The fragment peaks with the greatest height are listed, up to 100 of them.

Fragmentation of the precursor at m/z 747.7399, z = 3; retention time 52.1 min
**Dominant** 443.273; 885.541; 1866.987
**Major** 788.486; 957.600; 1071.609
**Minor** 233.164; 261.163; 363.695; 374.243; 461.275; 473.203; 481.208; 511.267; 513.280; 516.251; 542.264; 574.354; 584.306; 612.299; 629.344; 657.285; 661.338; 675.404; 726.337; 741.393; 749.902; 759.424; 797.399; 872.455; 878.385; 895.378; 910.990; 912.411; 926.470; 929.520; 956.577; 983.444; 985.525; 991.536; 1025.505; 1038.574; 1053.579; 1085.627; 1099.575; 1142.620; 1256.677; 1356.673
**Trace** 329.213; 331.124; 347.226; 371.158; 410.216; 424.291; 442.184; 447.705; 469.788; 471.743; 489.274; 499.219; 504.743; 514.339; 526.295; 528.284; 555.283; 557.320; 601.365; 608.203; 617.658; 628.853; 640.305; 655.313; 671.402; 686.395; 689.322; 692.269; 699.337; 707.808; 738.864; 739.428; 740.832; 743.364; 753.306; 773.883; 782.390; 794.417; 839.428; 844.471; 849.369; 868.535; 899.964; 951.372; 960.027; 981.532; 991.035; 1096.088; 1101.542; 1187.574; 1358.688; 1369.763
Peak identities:
| m/z | ion |
|---|---|
| 233.16 | a2 |
| 261.16 | b2 |
| 329.21 | y3-H2O |
| 331.12 | internal SDQ |
| 347.23 | y3 |
| 371.16 | internal PASD |
| 374.24 | b3 |
| 443.27 | y8^2+ |
| 461.28 | y4 |
| 469.79 | y9-H2O^2+ |
| 557.32 | y5-NH3 |
| 574.35 | y5 |
| 612.30 | internal PASDQL |
| 628.85 | y12^2+ |
| 675.40 | y6 |
| 788.49 | y7 |
| 872.46 | b8 |
| 885.54 | y8 |
| 956.58 | y9 |
| 985.53 | b9 |
| 991.04 | y19^2+ |
| 1038.57 | y20-H2O^2+ |
| 1053.58 | y10-H2O |
| 1071.61 | y10 |
| 1099.58 | b10 |
| 1142.62 | y11 |
| 1256.68 | y12 |
| 1356.67 | b13 |
| 1369.76 | y13 |
Peptide: FLLPASDQLNADAPITLNSLK
Est. probability: 0.99
Other possibilities: -
Modified residues: none; Error: -3.3 ppm; Bond coverage: 13 of 20; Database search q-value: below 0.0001; Measured neutral mass: 2240.198 Da; Residues whose order the peaks leave open: F1-L2, P4-Q8, S19-K21

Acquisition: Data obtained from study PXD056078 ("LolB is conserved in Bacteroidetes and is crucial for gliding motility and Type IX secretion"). Organism(s): Flavobacterium johnsoniae. Proteolysis: trypsin. The experiment used timsTOF Pro as its mass spectrometer.